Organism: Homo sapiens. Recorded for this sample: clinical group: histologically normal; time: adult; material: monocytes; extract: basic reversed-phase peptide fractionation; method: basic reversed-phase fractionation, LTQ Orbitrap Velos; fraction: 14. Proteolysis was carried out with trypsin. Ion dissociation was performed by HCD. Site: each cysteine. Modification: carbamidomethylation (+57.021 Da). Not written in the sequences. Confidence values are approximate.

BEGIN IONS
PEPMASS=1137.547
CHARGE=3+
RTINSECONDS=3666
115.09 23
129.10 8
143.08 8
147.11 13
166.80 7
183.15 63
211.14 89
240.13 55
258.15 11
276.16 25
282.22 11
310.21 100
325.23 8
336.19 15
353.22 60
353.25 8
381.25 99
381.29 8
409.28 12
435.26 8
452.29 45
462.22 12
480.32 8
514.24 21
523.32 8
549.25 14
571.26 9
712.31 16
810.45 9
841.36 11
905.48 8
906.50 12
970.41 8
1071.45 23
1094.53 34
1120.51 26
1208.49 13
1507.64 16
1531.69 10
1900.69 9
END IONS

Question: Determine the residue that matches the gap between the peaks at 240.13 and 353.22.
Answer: The difference is 113.09, which corresponds to leucine or isoleucine (L/I), residue mass 113.08.

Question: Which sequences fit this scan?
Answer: (carb)-VPLVAPEDLRDDIIENAPTTHTEEYSGEEK (99%)

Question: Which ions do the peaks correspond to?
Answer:
147.11 → y1
276.16 → y2
462.22 → y4
549.25 → y5
712.31 → y6
841.36 → y7
970.41 → y8
1071.45 → y9
1208.49 → y10
1507.64 → y13
143.08 → b1
240.13 → b2
353.22 → b3
452.29 → b4
523.32 → b5
129.10 → y1-H2O
258.15 → y2-H2O
115.09 → a1
325.23 → a3
310.21 → int PLV
381.25 → int PLVA

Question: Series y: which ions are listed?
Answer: y1, y2, y4, y5, y6, y7, y8, y9, y10 and y13.

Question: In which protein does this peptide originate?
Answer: Protein arginine N-methyltransferase 5 (PRMT5, O14744), residues 155 to 184.